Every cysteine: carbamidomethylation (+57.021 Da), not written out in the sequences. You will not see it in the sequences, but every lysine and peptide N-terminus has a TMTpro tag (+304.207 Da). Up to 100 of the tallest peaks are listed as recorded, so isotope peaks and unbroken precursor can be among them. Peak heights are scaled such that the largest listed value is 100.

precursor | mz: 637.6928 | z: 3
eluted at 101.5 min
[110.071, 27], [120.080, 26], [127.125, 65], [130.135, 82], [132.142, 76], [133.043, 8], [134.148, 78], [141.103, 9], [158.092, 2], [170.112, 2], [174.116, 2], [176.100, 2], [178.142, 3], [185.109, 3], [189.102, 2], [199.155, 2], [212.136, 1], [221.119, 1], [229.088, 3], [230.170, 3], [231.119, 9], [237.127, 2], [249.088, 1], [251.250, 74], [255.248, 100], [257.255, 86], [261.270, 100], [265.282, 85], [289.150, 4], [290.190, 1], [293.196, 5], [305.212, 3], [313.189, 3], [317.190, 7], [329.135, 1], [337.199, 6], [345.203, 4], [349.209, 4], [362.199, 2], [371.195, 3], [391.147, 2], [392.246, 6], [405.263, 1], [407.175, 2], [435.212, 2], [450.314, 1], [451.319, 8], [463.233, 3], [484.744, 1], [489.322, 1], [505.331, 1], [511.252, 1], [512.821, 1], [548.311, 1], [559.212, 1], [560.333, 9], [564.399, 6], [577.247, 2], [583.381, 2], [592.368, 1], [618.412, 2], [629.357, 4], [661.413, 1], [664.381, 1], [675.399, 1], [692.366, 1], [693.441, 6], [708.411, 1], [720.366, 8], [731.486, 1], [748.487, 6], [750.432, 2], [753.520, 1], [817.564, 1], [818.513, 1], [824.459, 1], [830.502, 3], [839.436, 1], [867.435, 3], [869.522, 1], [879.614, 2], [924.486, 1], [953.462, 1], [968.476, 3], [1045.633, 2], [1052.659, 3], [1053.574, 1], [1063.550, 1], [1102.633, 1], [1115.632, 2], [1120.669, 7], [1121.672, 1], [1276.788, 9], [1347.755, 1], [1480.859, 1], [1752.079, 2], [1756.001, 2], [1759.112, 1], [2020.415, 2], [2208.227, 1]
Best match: SPACFTLHELK
Probability correct: 0.90
Modifications: only the fixed ones | Molecular formula: C74[13C]14H141N17[15N]4O23S | Calculated monoisotopic mass: 1910.0581 Da | Error: -0.8 ppm | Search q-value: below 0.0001 | Neutral mass: 1910.057 Da | Order not fixed by the main ion series: P2-A3
Interpreted peaks: 110.071 [imm(H)]; 120.080 [imm(F)]; 127.125 [reporter]; 130.135 [reporter]; 132.142 [reporter]; 133.043 [imm(C(cam))]; 134.148 [reporter]; 305.212 [intact tag]; 392.246 [b1]; 451.319 [y1]; 560.333 [b3]; 564.399 [y2]; 692.366 [a4]; 693.441 [y3]; 720.366 [b4]; 830.502 [y4]; 839.436 [a5]; 867.435 [b5]; 968.476 [b6]; 1063.550 [b7-H2O]

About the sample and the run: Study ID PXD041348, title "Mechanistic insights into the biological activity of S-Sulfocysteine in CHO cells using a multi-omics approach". The biological material was derived from Cricetulus griseus. Proteins were cut into peptides with trypsin. Measurements were performed with timsTOF Pro as the instrument.